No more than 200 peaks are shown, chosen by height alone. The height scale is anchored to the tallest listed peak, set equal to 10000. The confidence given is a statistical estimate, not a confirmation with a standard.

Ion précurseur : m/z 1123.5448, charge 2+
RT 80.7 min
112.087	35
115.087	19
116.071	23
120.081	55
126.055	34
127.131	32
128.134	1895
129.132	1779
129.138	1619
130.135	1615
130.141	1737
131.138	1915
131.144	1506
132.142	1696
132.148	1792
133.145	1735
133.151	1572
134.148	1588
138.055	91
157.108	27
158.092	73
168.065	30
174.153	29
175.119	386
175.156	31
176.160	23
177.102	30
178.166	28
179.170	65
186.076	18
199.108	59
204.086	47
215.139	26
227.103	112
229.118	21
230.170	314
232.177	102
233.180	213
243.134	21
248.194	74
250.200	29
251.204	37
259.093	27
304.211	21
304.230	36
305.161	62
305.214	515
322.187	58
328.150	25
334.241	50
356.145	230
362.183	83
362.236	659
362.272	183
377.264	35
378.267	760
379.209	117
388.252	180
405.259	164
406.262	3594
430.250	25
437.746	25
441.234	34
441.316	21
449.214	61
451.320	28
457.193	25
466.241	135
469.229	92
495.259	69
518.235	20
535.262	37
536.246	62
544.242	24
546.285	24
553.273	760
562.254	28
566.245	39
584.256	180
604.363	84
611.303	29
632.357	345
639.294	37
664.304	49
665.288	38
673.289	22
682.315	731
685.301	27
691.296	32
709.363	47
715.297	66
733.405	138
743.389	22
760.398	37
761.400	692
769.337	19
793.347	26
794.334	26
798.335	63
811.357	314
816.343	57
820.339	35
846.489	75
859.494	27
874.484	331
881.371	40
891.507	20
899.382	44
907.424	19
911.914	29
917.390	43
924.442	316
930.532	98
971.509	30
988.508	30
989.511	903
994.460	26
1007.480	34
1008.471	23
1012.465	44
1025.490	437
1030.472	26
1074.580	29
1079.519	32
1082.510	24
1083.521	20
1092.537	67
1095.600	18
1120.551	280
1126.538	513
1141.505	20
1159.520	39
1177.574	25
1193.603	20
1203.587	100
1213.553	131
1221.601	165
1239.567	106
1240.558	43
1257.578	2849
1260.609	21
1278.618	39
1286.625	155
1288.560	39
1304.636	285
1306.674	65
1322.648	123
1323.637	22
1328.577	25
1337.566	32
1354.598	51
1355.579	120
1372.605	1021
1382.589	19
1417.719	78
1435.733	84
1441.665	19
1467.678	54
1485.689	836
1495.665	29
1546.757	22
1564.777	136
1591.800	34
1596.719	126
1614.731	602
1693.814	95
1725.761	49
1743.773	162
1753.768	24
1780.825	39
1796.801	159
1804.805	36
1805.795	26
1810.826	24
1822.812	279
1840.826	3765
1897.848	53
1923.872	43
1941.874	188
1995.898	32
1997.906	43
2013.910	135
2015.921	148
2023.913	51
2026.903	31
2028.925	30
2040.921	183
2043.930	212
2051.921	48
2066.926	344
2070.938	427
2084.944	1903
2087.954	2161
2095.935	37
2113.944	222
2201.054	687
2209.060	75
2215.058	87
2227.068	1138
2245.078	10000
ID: [TMTpro]-TPEEIDMTTLEESSGFR - very strong, 99%
Mods: a TMTpro tag on the N-terminus
Monoisotopic mass: 2245.0745 Da
Matched intensity: 66%
Backbone bonds with an ion: 16 of 16
Protein match: Ras-specific guanine nucleotide-releasing factor 1 (Rasgrf1, P28818)
Protein positions: 792-808
Protein's organism: Rattus norvegicus
Precursor neutral mass: 2245.075 Da
Order taken from the database: none
Fragment annotation:
1840.826: y16
406.262: b1
1257.578: y11
131.138: reporter
128.134: reporter
132.148: reporter
129.132: reporter
130.141: reporter
133.145: reporter
132.142: reporter
129.138: reporter
130.135: reporter
134.148: reporter
133.151: reporter
131.144: reporter
1372.605: y12
989.511: b6
1485.689: y13
378.267: a1
553.273: y5
682.315: y6
761.400: b4
1614.731: y14
305.214: cleaved tag
1126.538: y10
1025.490: y9
175.119: y1
632.357: b3
874.484: b5
924.442: y8
811.357: y7
1304.636: b9-H2O
1120.551: b7
1822.812: y16-H2O
356.145: PEE internal
584.256: PEEID internal
1221.601: b8
1743.773: y15
733.405: a4
1564.777: b11
466.241: y4
1596.719: y14-H2O
1322.648: b9
1355.579: y12-NH3
379.209: y3
227.103: PE internal
1239.567: y11-H2O
1203.587: b8-H2O
1693.814: b12
469.229: PEEI internal
1435.733: b10
604.363: a3
362.183: y3-NH3
1417.719: b10-H2O
846.489: a5
158.092: y1-NH3
715.297: PEEIDM internal
536.246: y5-NH3
305.161: y2-NH3
449.214: y4-NH3
199.108: PE-CO internal
322.187: y2
120.081: imm F
1467.678: y13-H2O
1354.598: y12-H2O
1725.761: y15-H2O
664.304: y6-H2O
665.288: y6-NH3
535.262: y5-H2O
112.087: imm R-NH3
1007.480: y9-H2O
127.131: reporter
971.509: b6-H2O
911.914: y16-H2O(2+)
259.093: EE internal
157.108: y1-H2O
794.334: y7-NH3
215.139: TL internal
793.347: y7-H2O
1008.471: y9-NH3
743.389: b4-H2O
1546.757: b11-H2O
243.134: EI internal
229.118: ID internal
1193.603: a8
907.424: y8-NH3

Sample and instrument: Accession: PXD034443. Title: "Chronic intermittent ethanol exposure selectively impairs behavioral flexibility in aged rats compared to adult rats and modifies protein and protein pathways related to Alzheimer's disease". Taxonomy: Rattus norvegicus. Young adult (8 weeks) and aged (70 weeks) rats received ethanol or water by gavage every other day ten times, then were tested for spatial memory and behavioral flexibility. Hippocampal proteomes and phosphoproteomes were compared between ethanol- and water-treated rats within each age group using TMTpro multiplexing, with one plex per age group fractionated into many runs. Sample conditions: material: hippocampus; time: aged (70 weeks old at start); tmt mix: ethanol gavage and water gavage rats; fraction: 10. Cleavage enzyme: trypsin. Data acquired on Q Exactive HF.